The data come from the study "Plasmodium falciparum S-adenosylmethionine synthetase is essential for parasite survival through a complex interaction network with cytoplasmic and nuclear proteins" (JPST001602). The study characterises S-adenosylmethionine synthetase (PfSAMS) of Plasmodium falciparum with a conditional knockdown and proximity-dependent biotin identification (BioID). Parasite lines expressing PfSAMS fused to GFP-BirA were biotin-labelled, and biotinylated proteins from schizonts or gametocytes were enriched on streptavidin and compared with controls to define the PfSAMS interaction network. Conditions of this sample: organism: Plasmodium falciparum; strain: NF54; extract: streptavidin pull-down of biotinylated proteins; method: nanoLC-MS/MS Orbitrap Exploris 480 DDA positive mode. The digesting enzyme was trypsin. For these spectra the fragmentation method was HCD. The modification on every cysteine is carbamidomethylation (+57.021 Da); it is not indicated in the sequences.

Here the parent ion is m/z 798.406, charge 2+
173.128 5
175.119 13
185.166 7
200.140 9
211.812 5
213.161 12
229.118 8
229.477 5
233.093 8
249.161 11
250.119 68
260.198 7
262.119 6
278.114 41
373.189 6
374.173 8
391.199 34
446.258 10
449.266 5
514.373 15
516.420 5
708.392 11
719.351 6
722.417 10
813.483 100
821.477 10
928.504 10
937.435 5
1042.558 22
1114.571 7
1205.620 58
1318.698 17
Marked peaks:
- y7, 813.483
- a2, 250.119
- y10, 1205.620
- b2, 278.114
- b3, 391.199
- y9, 1042.558
- y11, 1318.698
- y4, 514.373
- y1, 175.119
- y8, 928.504
- int(DL), 229.118
- b3-NH3, 374.173
- b3-H2O, 373.189
Match: NYIYNDPSDLLIR - 99%
Formula: C72H110N18O23 | Calculated mass: 1594.7991 Da | Share of listed intensity explained: 74% | Bond coverage: 7 of 12 | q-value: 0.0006 | Neutral mass: 1594.797 Da | Order not fixed by the main ion series: N1-Y2, P7-D9